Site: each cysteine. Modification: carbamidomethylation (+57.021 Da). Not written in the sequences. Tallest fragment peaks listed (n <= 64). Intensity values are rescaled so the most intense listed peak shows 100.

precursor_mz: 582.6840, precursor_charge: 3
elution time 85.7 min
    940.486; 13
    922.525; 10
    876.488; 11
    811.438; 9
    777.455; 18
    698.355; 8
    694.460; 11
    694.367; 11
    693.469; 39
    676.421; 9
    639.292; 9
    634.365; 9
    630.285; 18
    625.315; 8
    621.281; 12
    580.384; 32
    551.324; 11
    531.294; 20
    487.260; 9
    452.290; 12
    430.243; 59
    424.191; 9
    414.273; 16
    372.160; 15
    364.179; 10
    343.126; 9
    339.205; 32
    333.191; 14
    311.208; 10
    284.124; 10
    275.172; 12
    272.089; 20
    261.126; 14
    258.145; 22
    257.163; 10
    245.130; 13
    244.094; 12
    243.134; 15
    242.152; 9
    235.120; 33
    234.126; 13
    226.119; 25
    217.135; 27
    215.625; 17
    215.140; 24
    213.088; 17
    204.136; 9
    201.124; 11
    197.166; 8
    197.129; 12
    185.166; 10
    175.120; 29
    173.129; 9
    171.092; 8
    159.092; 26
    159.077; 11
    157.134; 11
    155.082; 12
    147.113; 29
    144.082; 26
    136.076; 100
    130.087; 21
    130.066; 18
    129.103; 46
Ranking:
* KLLPGALIELM[+15.9949]YIQK, 0.99
Theoretical neutral mass: 1745.0161 Da
Intensity explained: 39%
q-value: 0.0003
Precursor neutral mass: 1745.030 Da
Peak assignments:
* 147.113 = y(1)
* 275.172 = y(2)
* 551.324 = y(4)
* 698.355 = y(5)
* 811.438 = y(6)
* 940.486 = y(7)
* 580.384 = b(6)
* 693.469 = b(7)
* 129.103 = y(1)-H2O
* 130.087 = y(1)-NH3
* 257.163 = y(2)-H2O
* 258.145 = y(2)-NH3
* 876.488 = y(7)-CH4SO
* 226.119 = int PGA
* 242.152 = int GAL
* 339.205 = int LPGA
* 424.191 = int LM[+15.9949]Y
* 452.290 = int PGALI
* 136.076 = immonium Y

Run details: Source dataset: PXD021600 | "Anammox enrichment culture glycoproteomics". The study's record names Candidatus Kuenenia stuttgartensis and Candidatus Brocadia sapporoensis. The protein sample was treated with trypsin for digestion. Fragment spectra were generated by HCD and measured on Q Exactive.